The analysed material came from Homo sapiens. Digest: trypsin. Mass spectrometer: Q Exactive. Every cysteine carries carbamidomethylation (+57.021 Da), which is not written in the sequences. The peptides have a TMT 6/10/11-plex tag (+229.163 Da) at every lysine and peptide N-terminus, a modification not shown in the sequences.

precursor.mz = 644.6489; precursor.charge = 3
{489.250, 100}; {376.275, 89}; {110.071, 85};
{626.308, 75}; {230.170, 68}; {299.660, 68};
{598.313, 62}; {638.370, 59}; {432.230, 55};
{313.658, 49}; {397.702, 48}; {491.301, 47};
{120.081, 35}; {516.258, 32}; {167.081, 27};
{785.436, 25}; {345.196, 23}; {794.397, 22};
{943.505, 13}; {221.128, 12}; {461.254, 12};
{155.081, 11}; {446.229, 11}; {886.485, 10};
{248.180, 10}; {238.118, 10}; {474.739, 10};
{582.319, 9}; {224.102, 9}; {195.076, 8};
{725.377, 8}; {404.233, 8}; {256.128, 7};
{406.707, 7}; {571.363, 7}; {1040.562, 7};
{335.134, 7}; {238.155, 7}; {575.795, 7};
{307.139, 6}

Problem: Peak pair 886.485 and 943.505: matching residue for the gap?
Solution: The residue mass of glycine (G) is 57.021, which matches the gap of 57.020.

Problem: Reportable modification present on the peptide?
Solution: Yes, record phosphorylation on S6.

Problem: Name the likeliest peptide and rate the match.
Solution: DSGHVS(+79.97)PGTFFDK
Certainty: high, 99%
Runners-up: none close

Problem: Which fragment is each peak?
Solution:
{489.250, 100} b3; {376.275, 89} y1; {110.071, 85} imm H;
{626.308, 75} b4; {230.170, 68} intact tag; {299.660, 68} n/a;
{598.313, 62} a4; {638.370, 59} y3; {432.230, 55} b2;
{313.658, 49} b4++; {397.702, 48} b6-H3PO4++; {491.301, 47} y2;
{120.081, 35} imm F; {516.258, 32} n/a; {167.081, 27} n/a;
{785.436, 25} y4; {345.196, 23} b1; {794.397, 22} b6-H3PO4;
{943.505, 13} y6; {221.128, 12} n/a; {461.254, 12} a3;
{155.081, 11} internal-PG; {446.229, 11} b7-H3PO4++; {886.485, 10} y5;
{248.180, 10} n/a; {238.118, 10} internal-PGT-H2O; {474.739, 10} b8-H3PO4++;
{582.319, 9} n/a; {224.102, 9} n/a; {195.076, 8} n/a;
{725.377, 8} b5; {404.233, 8} a2; {256.128, 7} internal-PGT;
{406.707, 7} n/a; {571.363, 7} n/a; {1040.562, 7} y7;
{335.134, 7} n/a; {238.155, 7} n/a; {575.795, 7} n/a;
{307.139, 6} n/a

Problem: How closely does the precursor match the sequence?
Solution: The calculated m/z comes out at 644.6483, for an error of +0.9 ppm.